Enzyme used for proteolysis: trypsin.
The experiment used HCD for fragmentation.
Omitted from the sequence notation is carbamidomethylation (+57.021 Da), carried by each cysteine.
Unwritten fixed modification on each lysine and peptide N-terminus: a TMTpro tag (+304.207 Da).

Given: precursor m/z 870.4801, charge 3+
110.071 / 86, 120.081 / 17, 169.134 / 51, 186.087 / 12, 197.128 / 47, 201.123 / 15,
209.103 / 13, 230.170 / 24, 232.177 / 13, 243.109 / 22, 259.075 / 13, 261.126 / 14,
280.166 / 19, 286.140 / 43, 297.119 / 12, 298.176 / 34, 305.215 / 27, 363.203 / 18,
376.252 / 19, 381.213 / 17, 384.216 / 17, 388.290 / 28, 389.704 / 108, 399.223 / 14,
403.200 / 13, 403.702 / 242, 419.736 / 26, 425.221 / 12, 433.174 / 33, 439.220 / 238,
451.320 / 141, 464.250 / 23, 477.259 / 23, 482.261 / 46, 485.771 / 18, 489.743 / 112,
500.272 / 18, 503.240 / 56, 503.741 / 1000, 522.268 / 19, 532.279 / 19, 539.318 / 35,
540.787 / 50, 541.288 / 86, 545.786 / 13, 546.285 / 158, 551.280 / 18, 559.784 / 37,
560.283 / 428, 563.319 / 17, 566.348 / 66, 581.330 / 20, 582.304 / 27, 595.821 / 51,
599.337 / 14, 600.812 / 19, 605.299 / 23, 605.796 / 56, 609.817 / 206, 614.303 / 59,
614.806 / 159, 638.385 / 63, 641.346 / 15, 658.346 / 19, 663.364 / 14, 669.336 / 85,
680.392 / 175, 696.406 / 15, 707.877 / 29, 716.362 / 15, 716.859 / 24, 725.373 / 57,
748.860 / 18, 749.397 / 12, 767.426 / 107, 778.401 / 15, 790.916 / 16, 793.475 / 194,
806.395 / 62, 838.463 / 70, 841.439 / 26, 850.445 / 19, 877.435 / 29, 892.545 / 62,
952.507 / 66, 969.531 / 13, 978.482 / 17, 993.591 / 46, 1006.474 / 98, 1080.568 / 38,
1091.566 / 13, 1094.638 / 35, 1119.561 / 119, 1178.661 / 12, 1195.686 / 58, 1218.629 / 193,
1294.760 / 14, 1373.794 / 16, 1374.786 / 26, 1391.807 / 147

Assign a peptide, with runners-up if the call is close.
GCFHAEIVPVTTTVLNDK
Confidence: secure
Also possible: none in contention

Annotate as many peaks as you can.
451.320 (y(1) +K), 566.348 (y(2) +D), 680.392 (y(3) +N), 793.475 (y(4) +L), 892.545 (y(5) +V), 993.591 (y(6) +T), 1094.638 (y(7) +T), 1195.686 (y(8) +T), 1294.760 (y(9) +V), 1391.807 (y(10) +P), 696.406 (y(10)++), 522.268 (b(2) +GC), 669.336 (b(3) +F), 806.395 (b(4) +H), 403.702 (b(4)++), 877.435 (b(5) +A), 439.220 (b(5)++), 1006.474 (b(6) +E), 503.741 (b(6)++), 1119.561 (b(7) +I), 560.283 (b(7)++), 1218.629 (b(8) +V), 609.817 (b(8)++), 658.346 (b(9)++ +P), 707.877 (b(10)++ +V), 663.364 (y(3)-NH3), 1178.661 (y(8)-NH3), 1373.794 (y(10)-H2O), 1374.786 (y(10)-NH3), 551.280 (b(7)-H2O++), 600.812 (b(8)-H2O++), 749.397 (b(11)-H2O++), 850.445 (b(13)-H2O++), 641.346 (a(3)), 778.401 (a(4)), 978.482 (a(6)), 1091.566 (a(7)), 169.134 (int(VP-CO)), 197.128 (int(VP)), 201.123 (int(VT)), 209.103 (int(HA)), 280.166 (int(PVT-H2O)), 298.176 (int(PVT)), 399.223 (int(PVTT)), 500.272 (int(PVTTT)), 599.337 (int(PVTTTV)), 110.071 (Imm-H), 120.081 (Imm-F), 305.215 (tag ion)

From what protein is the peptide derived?
3-ketoacyl-CoA thiolase B, peroxisomal (Acaa1b, Q8VCH0), residues 217 to 234.

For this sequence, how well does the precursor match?
Theory gives m/z 870.4799; the error is then +0.2 ppm.

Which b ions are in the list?
b2, b3, b4, b5, b6, b7, b8, b9 and b10.